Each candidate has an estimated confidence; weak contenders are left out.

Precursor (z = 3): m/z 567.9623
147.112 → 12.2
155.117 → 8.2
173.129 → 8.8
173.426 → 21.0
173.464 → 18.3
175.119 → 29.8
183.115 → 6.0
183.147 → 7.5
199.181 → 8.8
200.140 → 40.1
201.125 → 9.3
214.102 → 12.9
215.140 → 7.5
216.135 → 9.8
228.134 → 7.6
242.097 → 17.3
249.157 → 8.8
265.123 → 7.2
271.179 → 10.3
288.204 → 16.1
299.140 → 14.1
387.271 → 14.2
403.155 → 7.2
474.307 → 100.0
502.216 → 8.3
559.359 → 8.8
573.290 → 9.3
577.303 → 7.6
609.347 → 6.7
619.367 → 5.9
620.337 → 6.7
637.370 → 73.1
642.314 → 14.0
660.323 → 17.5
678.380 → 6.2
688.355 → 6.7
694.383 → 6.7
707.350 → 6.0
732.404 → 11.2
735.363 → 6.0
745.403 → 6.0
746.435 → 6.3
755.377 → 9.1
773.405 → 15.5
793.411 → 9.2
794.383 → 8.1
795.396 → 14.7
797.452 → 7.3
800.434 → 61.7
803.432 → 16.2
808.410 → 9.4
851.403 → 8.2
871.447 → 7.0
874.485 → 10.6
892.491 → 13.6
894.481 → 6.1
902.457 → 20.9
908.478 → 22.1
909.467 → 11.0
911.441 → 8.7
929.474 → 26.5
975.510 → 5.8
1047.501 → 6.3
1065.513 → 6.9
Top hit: SKVEESLEYYSVLR [very strong]
Mods: none
Chemical formula: C76H120N18O26
Measured neutral mass: 1700.865 Da
Order not shown by the fragments: S1-K2, V3-E5
Explained peaks:
147.112 → 12.2 n/a
155.117 → 8.2 n/a
173.129 → 8.8 internal SL-CO
173.426 → 21.0 n/a
173.464 → 18.3 n/a
175.119 → 29.8 y1
183.115 → 6.0 internal SL-H2O
183.147 → 7.5 n/a
199.181 → 8.8 n/a
200.140 → 40.1 n/a
201.125 → 9.3 internal SL
214.102 → 12.9 n/a
215.140 → 7.5 n/a
216.135 → 9.8 b2
228.134 → 7.6 n/a
242.097 → 17.3 n/a
249.157 → 8.8 n/a
265.123 → 7.2 n/a
271.179 → 10.3 y2-NH3
288.204 → 16.1 y2
299.140 → 14.1 n/a
387.271 → 14.2 y3
403.155 → 7.2 n/a
474.307 → 100.0 y4
502.216 → 8.3 n/a
559.359 → 8.8 n/a
573.290 → 9.3 b5
577.303 → 7.6 n/a
609.347 → 6.7 n/a
619.367 → 5.9 n/a
620.337 → 6.7 y5-NH3
637.370 → 73.1 y5
642.314 → 14.0 b6-H2O
660.323 → 17.5 b6
678.380 → 6.2 n/a
688.355 → 6.7 n/a
694.383 → 6.7 n/a
707.350 → 6.0 n/a
732.404 → 11.2 n/a
735.363 → 6.0 y12-NH3²⁺
745.403 → 6.0 n/a
746.435 → 6.3 n/a
755.377 → 9.1 b13-H2O²⁺
773.405 → 15.5 b7
793.411 → 9.2 n/a
794.383 → 8.1 n/a
795.396 → 14.7 n/a
797.452 → 7.3 n/a
800.434 → 61.7 y6
803.432 → 16.2 n/a
808.410 → 9.4 n/a
851.403 → 8.2 n/a
871.447 → 7.0 n/a
874.485 → 10.6 n/a
892.491 → 13.6 n/a
894.481 → 6.1 n/a
902.457 → 20.9 b8
908.478 → 22.1 n/a
909.467 → 11.0 n/a
911.441 → 8.7 n/a
929.474 → 26.5 y7
975.510 → 5.8 n/a
1047.501 → 6.3 b9-H2O
1065.513 → 6.9 b9

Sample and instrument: The sample is from Fusobacterium nucleatum subsp. nucleatum ATCC 23726. The sample: strain: ATCC 23726. The peptides come from proteins digested with trypsin. MS/MS on Orbitrap Fusion, fragmentation by HCD.